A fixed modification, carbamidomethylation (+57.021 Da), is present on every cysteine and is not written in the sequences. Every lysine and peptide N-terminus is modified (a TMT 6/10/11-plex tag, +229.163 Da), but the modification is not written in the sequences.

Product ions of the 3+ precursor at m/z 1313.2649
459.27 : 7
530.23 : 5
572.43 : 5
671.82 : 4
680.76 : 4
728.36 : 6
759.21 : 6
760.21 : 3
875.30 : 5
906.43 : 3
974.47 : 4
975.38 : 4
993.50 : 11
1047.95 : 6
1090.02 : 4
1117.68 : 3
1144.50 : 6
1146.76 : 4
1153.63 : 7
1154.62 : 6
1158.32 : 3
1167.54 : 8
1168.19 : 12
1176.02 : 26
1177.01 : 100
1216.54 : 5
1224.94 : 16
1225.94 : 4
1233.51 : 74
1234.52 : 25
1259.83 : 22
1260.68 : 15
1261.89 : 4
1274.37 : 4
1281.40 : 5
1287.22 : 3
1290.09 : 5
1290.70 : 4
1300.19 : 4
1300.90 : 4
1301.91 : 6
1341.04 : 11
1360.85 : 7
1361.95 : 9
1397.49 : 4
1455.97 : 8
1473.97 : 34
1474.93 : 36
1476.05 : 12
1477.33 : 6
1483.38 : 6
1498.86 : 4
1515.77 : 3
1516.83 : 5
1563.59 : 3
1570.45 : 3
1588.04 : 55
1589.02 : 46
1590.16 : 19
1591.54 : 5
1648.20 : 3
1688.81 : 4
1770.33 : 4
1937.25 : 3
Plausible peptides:
1. GITASTDVGDITLNPCGTM[Oxidation]TGDSQFCSFNDAGVQR: 0.99
Explained intensity: 38%; Bonds covered: 13 of 34; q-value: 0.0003; From protein: Autophagy-related protein 27 (PAPYR_838, A0ABQ8V154); Protein's organism: Paratrimastix pyriformis; Neutral mass: 3936.773 Da
Fragment ions:
459.27	y4
530.23	y5
572.43	b4
906.43	y8
974.47	b8
993.50	y9
1146.76	b10
1153.63	y10
1176.02	y21++
1224.94	y22-NH3++
1259.83	b11
1260.68	b11 isotope
1360.85	b12
1455.97	b13-H2O
1473.97	b13
1515.77	y13
1516.83	b27++
1588.04	b14
1589.02	b14 isotope

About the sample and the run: Source organism: Paratrimastix pyriformis. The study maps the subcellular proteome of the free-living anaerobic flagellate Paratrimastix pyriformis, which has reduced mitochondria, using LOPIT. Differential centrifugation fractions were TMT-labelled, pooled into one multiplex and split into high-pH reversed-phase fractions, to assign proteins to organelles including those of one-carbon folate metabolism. The sample: material: cells; tmt channels: differential centrifugation subcellular fractions (LOPIT). Digested with trypsin. Which instrument and fragmentation? Orbitrap Fusion and CID. Expect fragment mass errors of up to 0.5 m/z.